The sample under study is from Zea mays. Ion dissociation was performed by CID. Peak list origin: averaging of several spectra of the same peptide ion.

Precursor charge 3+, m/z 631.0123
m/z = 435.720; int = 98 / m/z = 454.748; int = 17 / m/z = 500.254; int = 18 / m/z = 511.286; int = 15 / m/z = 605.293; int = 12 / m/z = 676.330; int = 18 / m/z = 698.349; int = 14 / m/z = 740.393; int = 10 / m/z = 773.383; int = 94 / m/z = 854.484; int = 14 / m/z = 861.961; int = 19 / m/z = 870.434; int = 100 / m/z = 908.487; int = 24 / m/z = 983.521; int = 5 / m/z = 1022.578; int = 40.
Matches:
#1 PAPPHPTPLLPPAGEPFR - good
Chemical formula: C90H135N23O22
Monoisotopic mass: 1890.0152 Da
Cleavages seen: 8 of 17
Residues the ladder does not order: P1-A2, P3-H5, P6-T7, P8-L9, G14-R18
Assigned peaks: 435.720 is y8++ | 454.748 is b9++ | 500.254 is b5 | 511.286 is b10++ | 605.293 is y5 | 676.330 is y6 | 698.349 is b7 | 773.383 is y7 | 861.961 is y16++ | 870.434 is y8 | 908.487 is b9 | 983.521 is y9